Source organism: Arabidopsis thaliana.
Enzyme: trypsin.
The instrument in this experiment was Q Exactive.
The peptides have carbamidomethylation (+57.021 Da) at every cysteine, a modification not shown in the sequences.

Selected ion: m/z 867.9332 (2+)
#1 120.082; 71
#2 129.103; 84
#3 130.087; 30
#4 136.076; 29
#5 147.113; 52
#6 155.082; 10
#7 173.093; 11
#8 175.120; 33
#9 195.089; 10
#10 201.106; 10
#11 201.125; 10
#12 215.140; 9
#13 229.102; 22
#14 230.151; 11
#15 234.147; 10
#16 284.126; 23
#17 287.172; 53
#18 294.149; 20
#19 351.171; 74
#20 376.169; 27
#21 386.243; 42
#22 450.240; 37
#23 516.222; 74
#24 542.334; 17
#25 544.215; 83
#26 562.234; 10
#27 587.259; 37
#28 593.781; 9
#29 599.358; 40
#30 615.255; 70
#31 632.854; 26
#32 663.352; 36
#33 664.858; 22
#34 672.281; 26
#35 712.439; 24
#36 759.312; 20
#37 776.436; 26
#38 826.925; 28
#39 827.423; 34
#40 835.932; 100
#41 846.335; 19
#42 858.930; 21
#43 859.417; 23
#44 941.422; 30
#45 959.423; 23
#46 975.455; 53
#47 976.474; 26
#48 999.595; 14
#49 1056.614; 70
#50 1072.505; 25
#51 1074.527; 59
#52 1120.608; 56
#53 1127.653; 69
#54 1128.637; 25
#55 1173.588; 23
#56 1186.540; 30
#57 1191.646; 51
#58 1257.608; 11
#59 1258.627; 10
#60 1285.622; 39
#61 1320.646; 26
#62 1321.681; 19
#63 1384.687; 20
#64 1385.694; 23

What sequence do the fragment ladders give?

Charge 2+ and m/z 867.9332 put the neutral mass of the precursor at 1733.852 Da.

In the y series, reading runs from the C-terminus and begins at water plus a proton (19.018):
y1 147.113: +128.095 = K
y2 294.149: +147.036 = M(+15.99)
y3 351.171: +57.022 = G
y4 450.240: +99.069 = V
y ion 663.352: +213.112 = a gap that fits G + R, or N + V (order open)
y ion 776.436: +113.084 = L/I
y ion 1120.608: +344.172 = residues left unassigned
y ion 1191.646: +71.038 = A
Subtracting the last y ion from MH+: 543.21 = residues left unassigned

Start at 1.007 (a proton) and follow the b series from the N-terminus:
b ion 544.215: +543.208 = residues left unassigned
b ion 615.255: +71.040 = A
b ion 672.281: +57.026 = G
b ion 759.312: +87.031 = S
b ion 846.335: +87.023 = S
b ion 959.423: +113.088 = L/I
b ion 1072.505: +113.082 = L/I
b ion 1186.540: +114.035 = possibly N, or G + G
b ion 1285.622: +99.082 = V
b ion 1384.687: +99.065 = V
From the end of the b ladder to the whole peptide (MH+, less water): 332.16 = residues left unassigned

Partial sequence: <543.208>AGSSLL<114.035>VVGM[+15.9949]K. Any L could be I.

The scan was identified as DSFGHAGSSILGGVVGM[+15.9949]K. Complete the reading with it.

DSFGH weighs 543.208, for the gap of 543.208.
GG weighs 114.043, for the gap of 114.035.
Calculated mass 1733.841 Da; observed 1733.852 Da.

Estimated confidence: 99%
Assigned peaks: 120.082 Imm-F; 129.103 y1-H2O; 130.087 y1-NH3; 147.113 y1; 195.089 int. GH; 201.125 int. SI; 230.151 y2-CH4SO; 287.172 y3-CH4SO; 294.149 y2; 351.171 y3; 386.243 y4-CH4SO; 450.240 y4; 516.222 a5; 542.334 y6-CH4SO; 544.215 b5; 587.259 a6; 593.781 b13++; 599.358 y7-CH4SO; 615.255 b6; 632.854 y14-CH4SO++; 663.352 y7; 664.858 y14++; 672.281 b7; 712.439 y8-CH4SO; 759.312 b8; 776.436 y8; 835.932 prec-CH4SO++; 846.335 b9; 858.930 prec-H2O++; 859.417 prec-NH3++; 941.422 b10-H2O; 959.423 b10; 1056.614 y12-CH4SO; 1072.505 b11; 1120.608 y12; 1127.653 y13-CH4SO; 1186.540 b13; 1191.646 y13; 1285.622 b14; 1384.687 b15; 1385.694 b15 isotope